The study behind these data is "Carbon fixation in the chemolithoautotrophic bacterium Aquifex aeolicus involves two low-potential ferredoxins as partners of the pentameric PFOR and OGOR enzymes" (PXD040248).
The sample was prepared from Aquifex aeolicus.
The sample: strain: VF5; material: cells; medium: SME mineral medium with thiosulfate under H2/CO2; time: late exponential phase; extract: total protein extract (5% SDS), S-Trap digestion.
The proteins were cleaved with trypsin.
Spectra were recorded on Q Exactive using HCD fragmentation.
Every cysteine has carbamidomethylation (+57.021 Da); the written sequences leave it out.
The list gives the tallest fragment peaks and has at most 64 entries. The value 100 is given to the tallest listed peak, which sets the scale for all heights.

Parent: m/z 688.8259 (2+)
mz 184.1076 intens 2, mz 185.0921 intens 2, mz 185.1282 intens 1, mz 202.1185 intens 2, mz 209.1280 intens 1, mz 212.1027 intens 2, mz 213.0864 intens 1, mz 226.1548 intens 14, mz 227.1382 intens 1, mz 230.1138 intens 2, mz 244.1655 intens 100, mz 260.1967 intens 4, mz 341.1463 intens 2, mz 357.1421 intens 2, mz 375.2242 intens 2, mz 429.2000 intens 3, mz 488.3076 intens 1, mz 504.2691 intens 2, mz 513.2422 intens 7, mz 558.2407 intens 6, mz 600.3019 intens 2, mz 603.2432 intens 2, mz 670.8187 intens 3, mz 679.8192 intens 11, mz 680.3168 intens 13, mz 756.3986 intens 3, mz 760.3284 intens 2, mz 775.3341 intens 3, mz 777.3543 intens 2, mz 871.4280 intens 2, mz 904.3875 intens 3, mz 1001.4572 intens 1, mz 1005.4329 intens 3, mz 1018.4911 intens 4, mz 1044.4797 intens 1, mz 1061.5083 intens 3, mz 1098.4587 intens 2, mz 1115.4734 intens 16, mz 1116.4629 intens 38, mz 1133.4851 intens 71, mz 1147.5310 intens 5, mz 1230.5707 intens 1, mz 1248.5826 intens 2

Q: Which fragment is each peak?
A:
ion	m/z
a2	202.1185
b2-H2O	212.1027
b2-NH3	213.0864
y2-H2O	226.1548
y2-NH3	227.1382
b2	230.1138
y2	244.1655
b3-H2O	341.1463
int PGSD	357.1421
y4-NH3	429.2000
b10-H2O^2	558.2407
y6	600.3019
b5-H2O	603.2432
precursor-H2O^2	679.8192
precursor-NH3^2	680.3168
y7	756.3986
b6-NH3	760.3284
b6	777.3543
y8	871.4280
y9-NH3	1001.4572
y9	1018.4911
b10-H2O	1115.4734
b10-NH3	1116.4629
b10	1133.4851
y10	1147.5310
y11-H2O	1230.5707
y11	1248.5826

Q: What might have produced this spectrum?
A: QTEFDRPGSDPK
P(correct): 99%

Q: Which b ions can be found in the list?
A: b2, b6 and b10.